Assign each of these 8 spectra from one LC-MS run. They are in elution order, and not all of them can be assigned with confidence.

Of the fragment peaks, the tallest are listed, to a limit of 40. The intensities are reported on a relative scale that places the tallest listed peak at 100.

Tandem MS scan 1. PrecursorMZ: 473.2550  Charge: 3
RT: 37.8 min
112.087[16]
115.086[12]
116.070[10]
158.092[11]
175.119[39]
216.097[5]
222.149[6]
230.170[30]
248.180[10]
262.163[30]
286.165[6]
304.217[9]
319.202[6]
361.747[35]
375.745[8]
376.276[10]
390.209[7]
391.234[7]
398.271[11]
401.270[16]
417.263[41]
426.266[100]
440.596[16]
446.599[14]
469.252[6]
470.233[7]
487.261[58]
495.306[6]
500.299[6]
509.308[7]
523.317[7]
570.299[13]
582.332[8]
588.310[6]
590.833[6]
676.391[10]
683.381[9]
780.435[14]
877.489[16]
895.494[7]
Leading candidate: [TMT6plex]-GRPPLT[Phospho]PSQR 99%
Cleavages seen: 6 of 9
Source protein: Histone-lysine N-methyltransferase 2B (KMT2B, Q9UMN6)
Organism: Homo sapiens
Fragment ions:
ion	m/z
Imm-R-NH3	112.087
y1-NH3+	158.092
y1+	175.119
internal-SQ	216.097
b2++	222.149
whole tag	230.170
b3-NH3++	262.163
b4++	319.202
b5++	375.745
y3+	390.209
b6-H3PO4++	417.263
b2-NH3+	426.266
precursor-H3PO4+++	440.596
y4-H2O+	469.252
y4-NH3+	470.233
y4+	487.261
b8-H3PO4++	509.308
b3-NH3+	523.317
y5-H3PO4+	570.299
y6-H3PO4+	683.381
y7-H3PO4+	780.435
y8-H3PO4+	877.489

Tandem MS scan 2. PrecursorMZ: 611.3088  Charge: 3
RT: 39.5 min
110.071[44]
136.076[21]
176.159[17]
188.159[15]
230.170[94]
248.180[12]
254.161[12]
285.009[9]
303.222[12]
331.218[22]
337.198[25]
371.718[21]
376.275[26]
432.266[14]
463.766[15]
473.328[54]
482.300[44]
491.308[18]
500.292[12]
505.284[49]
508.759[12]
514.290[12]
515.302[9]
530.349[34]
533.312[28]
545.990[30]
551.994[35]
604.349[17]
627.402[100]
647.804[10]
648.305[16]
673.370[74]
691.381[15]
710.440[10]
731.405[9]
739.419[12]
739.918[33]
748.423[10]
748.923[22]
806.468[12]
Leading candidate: [TMT6plex]-TTTAS[Phospho]PRT[Phospho]PGPK[TMT6plex] 99%
Cleavages seen: 8 of 11
Source protein: Microtubule-actin cross-linking factor 1, isoforms 6/7 (MACF1, O94854)
Organism: Homo sapiens
Fragment ions:
ion	m/z
whole tag	230.170
internal-PR	254.161
a1+	303.222
b1+	331.218
y1+	376.275
b2+	432.266
b7-H3PO4++	463.766
y2+	473.328
y7-H3PO4++	482.300
b3-H2O+	515.302
y3+	530.349
b3+	533.312
b4+	604.349
y4+	627.402
b5-H3PO4+	673.370
y5-H3PO4+	710.440

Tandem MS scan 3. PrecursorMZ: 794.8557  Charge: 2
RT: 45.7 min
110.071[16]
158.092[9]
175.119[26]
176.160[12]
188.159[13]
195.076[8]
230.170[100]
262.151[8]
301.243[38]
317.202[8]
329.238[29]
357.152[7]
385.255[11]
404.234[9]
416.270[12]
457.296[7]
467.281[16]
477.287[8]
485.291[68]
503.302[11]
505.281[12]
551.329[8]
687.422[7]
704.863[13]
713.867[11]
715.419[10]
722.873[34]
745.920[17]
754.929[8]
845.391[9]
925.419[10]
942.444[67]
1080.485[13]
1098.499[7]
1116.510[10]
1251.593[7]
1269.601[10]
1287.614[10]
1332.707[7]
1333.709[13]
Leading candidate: [TMT6plex]-VSSPPNAM[Oxidation]MS[Phospho]SR 40% / [TMT6plex]-VSSPPNAMM[Oxidation]S[Phospho]SR 30% / [TMT6plex]-VSS[Phospho]PPNAM[Oxidation]MSSR 15% / another sequence or form 15%
Localization is not certain.
Source protein: Nuclear receptor coactivator 3 (NCOA3, Q9Y6Q9)
Organism: Homo sapiens
Fragment ions (top candidate):
ion	m/z
y1-NH3+	158.092
y1+	175.119
whole tag	230.170
y2+	262.151
a1+	301.243
b1+	329.238
b2+	416.270
b3-H2O+	485.291
b3+	503.302

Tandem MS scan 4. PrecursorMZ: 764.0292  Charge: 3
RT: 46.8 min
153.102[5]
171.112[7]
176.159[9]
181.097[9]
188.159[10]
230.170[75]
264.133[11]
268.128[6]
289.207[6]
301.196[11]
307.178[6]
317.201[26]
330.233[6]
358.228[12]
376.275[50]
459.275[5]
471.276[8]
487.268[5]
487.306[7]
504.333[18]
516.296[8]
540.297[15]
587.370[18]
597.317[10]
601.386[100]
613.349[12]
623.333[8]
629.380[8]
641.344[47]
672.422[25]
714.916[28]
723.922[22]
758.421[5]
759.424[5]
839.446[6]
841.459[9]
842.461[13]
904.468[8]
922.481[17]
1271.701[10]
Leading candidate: [TMT6plex]-SPGST[Phospho]PTT[Phospho]PTSSQAPQK[TMT6plex] 30% / [TMT6plex]-SPGS[Phospho]TPTT[Phospho]PTSSQAPQK[TMT6plex] 30% / [TMT6plex]-SPGST[Phospho]PTTPTS[Phospho]SQAPQK[TMT6plex] 5% / [TMT6plex]-SPGS[Phospho]TPTTPTS[Phospho]SQAPQK[TMT6plex] 5% / another sequence or form 30%
Localization is not certain.
Fragment ions (top candidate):
ion	m/z
whole tag	230.170
a1+	289.207
y3++	301.196
b1+	317.201
y1+	376.275
b3+	471.276
y2-NH3+	487.306
y2+	504.333
b4-H2O+	540.297
y3+	601.386
b5-H3PO4+	641.344
y4+	672.422
b7-H3PO4+	839.446

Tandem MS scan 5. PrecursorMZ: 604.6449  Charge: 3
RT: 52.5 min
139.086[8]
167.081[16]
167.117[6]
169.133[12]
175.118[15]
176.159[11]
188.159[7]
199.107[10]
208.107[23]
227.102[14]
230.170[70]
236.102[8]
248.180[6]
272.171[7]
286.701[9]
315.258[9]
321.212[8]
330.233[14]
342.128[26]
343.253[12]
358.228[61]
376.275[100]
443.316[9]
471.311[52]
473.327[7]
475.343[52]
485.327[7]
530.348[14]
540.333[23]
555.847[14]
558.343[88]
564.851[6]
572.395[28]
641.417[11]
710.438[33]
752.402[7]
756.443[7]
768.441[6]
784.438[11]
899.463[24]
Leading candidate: [TMT6plex]-QLSPEDSSS[Phospho]PVK[TMT6plex] 90%
Cleavages seen: 8 of 11
Source protein: Structure-specific endonuclease subunit EME1 (EME1, Q96AY2)
Organism: Homo sapiens
Fragment ions:
ion	m/z
internal-PE-CO	199.107
internal-PE	227.102
whole tag	230.170
y3++	286.701
y4-H3PO4++	321.212
a1+	330.233
internal-PED	342.128
b1+	358.228
y1+	376.275
a2+	443.316
b2+	471.311
y2+	475.343
a3+	530.348
b3-H2O+	540.333
b3+	558.343
y3+	572.395
y4-H3PO4+	641.417
a5+	756.443
b5+	784.438
b6+	899.463

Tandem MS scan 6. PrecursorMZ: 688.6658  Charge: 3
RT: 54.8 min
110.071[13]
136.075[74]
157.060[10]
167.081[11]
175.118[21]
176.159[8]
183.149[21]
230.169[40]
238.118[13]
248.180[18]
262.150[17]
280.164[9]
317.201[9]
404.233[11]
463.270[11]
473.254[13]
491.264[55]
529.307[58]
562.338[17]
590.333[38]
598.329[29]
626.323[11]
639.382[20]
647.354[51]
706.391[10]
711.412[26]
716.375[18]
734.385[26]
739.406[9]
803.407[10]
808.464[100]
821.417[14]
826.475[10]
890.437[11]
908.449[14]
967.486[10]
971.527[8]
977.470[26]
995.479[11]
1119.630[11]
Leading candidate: [TMT6plex]-SSSVGSSSSYPIS[Phospho]PAVSR 99%
Cleavages seen: 12 of 17
Source protein: Plectin (PLEC, Q15149)
Organism: Homo sapiens
Fragment ions:
ion	m/z
Imm-Y	136.075
y1+	175.118
whole tag	230.169
y2+	262.150
b1+	317.201
b2+	404.233
a3+	463.270
b3-H2O+	473.254
b3+	491.264
y5+	529.307
a4+	562.338
b4+	590.333
y6-H3PO4+	598.329
b5+	647.354
a6+	706.391
y7-H3PO4+	711.412
b6-H2O+	716.375
b6+	734.385
b7-H2O+	803.407
y8-H3PO4+	808.464
b7+	821.417
b8-H2O+	890.437
b8+	908.449
a9+	967.486
y9-H3PO4+	971.527
b9-H2O+	977.470
b9+	995.479

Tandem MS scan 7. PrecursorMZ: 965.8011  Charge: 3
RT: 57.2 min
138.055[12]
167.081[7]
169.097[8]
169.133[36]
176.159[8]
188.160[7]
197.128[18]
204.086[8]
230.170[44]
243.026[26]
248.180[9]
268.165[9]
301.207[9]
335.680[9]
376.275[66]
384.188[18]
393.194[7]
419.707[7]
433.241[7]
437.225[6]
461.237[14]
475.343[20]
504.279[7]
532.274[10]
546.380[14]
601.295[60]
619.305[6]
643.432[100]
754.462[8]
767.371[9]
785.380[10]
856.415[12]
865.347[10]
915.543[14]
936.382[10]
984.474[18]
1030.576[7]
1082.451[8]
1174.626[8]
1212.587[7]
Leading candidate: [TMT6plex]-AC[Carbamidomethyl]AS[Phospho]PSAQVEGSPVAGSDGSQPAVK[TMT6plex] 95% / [TMT6plex]-AC[Carbamidomethyl]ASPS[Phospho]AQVEGSPVAGSDGSQPAVK[TMT6plex] 5%
Localization is not certain.
Cleavages seen: 11 of 24
Source protein: Leucine-rich repeat and WD repeat-containing protein 1 (LRWD1, Q9UFC0)
Organism: Homo sapiens
Fragment ions (top candidate):
ion	m/z
internal-PA	169.097
internal-PV-CO	169.133
internal-PV	197.128
whole tag	230.170
internal-PVA	268.165
b1+	301.207
y1+	376.275
internal-PSAQ	384.188
a2+	433.241
b2+	461.237
y2+	475.343
a3+	504.279
b3+	532.274
y3+	546.380
b4-H3PO4+	601.295
y4+	643.432
y5-NH3+	754.462
b6-H3PO4+	785.380
b7-H3PO4+	856.415
b6-H2O+	865.347
y7+	915.543
b7-H2O+	936.382
b8-H3PO4+	984.474
y8+	1030.576
b8+	1082.451
y10+	1174.626
b10-H3PO4+	1212.587

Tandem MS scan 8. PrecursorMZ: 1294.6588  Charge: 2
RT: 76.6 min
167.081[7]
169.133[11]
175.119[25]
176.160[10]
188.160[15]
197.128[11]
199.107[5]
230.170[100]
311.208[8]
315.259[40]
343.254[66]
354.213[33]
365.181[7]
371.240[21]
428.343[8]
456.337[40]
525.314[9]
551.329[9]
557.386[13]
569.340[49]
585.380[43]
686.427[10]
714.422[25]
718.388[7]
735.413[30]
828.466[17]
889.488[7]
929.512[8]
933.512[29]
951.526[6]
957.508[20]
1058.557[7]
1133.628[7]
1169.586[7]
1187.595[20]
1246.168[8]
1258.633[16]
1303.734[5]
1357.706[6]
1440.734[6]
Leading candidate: [TMT6plex]-LLEENETEAVTVPTPS[Phospho]PTPVR 90%
Cleavages seen: 13 of 20
Source protein: BAR/IMD domain-containing adapter protein 2-like 1 (BAIAP2L1, Q9UHR4)
Organism: Homo sapiens
Fragment ions:
ion	m/z
internal-VP-CO	169.133
y1+	175.119
internal-VP	197.128
internal-PT	199.107
whole tag	230.170
a1+	315.259
b1+	343.254
y3-NH3+	354.213
y3+	371.240
a2+	428.343
b2+	456.337
y5-H2O+	551.329
a3+	557.386
y5+	569.340
b3+	585.380
a4+	686.427
b4+	714.422
y7-H3PO4+	735.413
b5+	828.466
a6+	929.512
y9-H3PO4+	933.512
b6+	957.508
b7+	1058.557
y11-H3PO4+	1133.628
b8-H2O+	1169.586
b8+	1187.595
b9+	1258.633
y13-H3PO4+	1303.734
b10+	1357.706
b11-H2O+	1440.734

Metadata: Material from Homo sapiens was analysed. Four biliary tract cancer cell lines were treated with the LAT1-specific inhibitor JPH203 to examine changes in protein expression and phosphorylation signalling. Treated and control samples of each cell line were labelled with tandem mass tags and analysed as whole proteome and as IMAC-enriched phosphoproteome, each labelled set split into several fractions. The sample: strain: KKU-100; material: biliary tract cancer cells; extract: IMAC phosphopeptide enrichment. The peptides come from proteins digested with trypsin. Instrument of acquisition: Q Exactive.